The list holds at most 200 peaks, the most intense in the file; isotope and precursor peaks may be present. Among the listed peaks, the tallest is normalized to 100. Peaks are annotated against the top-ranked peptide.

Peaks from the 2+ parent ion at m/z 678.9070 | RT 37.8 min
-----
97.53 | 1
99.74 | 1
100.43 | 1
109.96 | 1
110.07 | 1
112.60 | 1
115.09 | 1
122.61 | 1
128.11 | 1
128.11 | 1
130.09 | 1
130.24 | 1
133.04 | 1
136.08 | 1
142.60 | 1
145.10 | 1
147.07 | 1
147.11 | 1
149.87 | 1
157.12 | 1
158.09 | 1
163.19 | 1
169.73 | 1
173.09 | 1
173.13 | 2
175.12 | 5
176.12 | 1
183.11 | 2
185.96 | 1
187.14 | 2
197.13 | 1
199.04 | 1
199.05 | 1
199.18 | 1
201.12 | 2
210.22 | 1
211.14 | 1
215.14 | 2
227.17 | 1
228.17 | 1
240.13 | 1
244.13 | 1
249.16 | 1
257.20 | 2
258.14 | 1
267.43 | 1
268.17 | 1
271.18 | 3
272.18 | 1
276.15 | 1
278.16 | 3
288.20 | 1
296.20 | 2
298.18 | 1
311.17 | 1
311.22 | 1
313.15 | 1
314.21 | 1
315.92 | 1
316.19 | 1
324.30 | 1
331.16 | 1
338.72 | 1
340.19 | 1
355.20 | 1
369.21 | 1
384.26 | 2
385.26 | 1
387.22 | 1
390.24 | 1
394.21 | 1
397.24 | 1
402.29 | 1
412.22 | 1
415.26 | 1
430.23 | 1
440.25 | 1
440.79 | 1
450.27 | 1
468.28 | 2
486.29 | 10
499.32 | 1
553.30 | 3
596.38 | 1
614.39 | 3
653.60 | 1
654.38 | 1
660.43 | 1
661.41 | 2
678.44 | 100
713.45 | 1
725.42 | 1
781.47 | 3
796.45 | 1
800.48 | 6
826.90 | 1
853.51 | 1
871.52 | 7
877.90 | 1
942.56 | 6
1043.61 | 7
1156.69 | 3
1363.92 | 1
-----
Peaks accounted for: 130.09 y1-NH3, 145.10 internal-TA-CO, 147.11 y1, 173.09 internal-TA, 173.13 a2, 183.11 b2-H2O, 187.14 internal-TL-CO, 197.13 internal-TL-H2O, 201.12 b2, 211.14 internal-PL, 215.14 internal-TL, 228.17 internal-VK, 244.13 internal-TAA, 258.14 y2-H2O, 276.15 y2, 296.20 b3-H2O, 298.18 internal-TLT-H2O, 314.21 b3, 316.19 internal-TLT, 331.16 internal-TAAS, 340.19 internal-PLE, 387.22 internal-TLTA, 397.24 b4-H2O, 415.26 b4, 468.28 b5-H2O, 486.29 b5, 596.38 y5-H2O, 614.39 y5, 713.45 y6, 725.42 b8-H2O, 800.48 y7, 853.51 b9-H2O, 871.52 b9, 942.56 y9, 1043.61 y10, 1156.69 y11
Leading candidate: VTLTAASVKPLEK - 99%
Mods: none
Mass error: -2.2 ppm
Matched intensity: 31%
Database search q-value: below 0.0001
Measured neutral mass: 1355.799 Da

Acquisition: Species sampled: Schistosoma mansoni. The sample: material: esophageal fragment of adult worm; time: adult, 45 days after mouse infection. Protein digestion was performed with trypsin. MS/MS acquired on Q Exactive HF.